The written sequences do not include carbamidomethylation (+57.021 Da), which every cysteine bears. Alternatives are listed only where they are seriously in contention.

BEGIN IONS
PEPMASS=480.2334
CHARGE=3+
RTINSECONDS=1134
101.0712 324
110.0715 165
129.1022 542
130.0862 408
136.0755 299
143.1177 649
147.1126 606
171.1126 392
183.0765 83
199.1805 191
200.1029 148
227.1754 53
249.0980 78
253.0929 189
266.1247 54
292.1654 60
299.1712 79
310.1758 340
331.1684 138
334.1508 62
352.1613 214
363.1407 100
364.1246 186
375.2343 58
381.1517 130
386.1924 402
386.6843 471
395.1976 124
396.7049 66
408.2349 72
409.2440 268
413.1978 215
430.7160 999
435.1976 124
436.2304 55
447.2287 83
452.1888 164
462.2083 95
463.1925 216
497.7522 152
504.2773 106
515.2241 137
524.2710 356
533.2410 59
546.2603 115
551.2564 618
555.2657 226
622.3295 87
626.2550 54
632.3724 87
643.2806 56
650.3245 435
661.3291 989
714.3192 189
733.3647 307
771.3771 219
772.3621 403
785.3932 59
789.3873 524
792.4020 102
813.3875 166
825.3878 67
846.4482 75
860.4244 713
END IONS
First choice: ESLDTTCKEISR, probable
Mods: only the fixed ones | Formula: C57H99N17O24S | Theoretical neutral mass: 1437.6770 Da | Matched intensity: 7% | Source protein: GTPase IMAP family member 7 (GIMAP7, Q8NHV1) | Organism: Homo sapiens | Precursor neutral mass: 1437.678 Da | Order not fixed by the main ion series: E1-L3, I10-R12
Fragment matches:
  375.2343 y3
  504.2773 y4
  632.3724 y5
  792.4020 y6
  396.7049 y6^2
  447.2287 y7^2
  497.7522 y8^2
  555.2657 y9^2
  546.2603 y9-H2O^2

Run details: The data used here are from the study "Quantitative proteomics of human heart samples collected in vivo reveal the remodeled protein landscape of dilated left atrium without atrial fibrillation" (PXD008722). Sample source (organism): Homo sapiens. Conditions of this sample: material: right atrium biopsy; clinical group: mitral valve regurgitation; fraction: 11. Digested with trypsin. Acquired on Q Exactive with HCD.